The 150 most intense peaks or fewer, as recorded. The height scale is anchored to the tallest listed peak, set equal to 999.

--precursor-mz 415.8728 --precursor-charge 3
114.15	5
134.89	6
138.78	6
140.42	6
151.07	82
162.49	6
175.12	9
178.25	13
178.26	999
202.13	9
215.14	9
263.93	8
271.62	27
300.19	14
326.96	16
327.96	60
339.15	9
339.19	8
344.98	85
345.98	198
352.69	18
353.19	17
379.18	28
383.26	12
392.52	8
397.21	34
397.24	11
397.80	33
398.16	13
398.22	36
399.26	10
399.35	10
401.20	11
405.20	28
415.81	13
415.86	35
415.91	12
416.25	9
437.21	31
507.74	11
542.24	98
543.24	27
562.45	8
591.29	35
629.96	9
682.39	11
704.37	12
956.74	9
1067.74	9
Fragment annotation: 175.12 -> y1, 379.18 -> y3, 542.24 -> y4, 271.62 -> y4 2+, 405.20 -> y7 2+, 437.21 -> b4, 591.29 -> b6, 704.37 -> b7, 352.69 -> b7 2+, 507.74 -> b9 2+, 543.24 -> y4 isotope
Leading candidate: HTPTPGIYM[Oxidation]GR
Conf.: 90%
Elemental formula: C54H84N16O16S; Monoisotopic mass: 1244.5972 Da; Error: -0.5 ppm; Order taken from the database: H1-T4, P5-G6

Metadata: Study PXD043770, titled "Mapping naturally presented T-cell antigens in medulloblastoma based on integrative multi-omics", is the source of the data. Species of origin: Homo sapiens. Conditions of this sample: material: brain tumor tissue; clinical group: medulloblastoma; extract: HLA class I immunoprecipitation (W6/32). Enzyme field: none; sample not digested. MS/MS on Orbitrap Fusion Lumos, fragmentation by CID.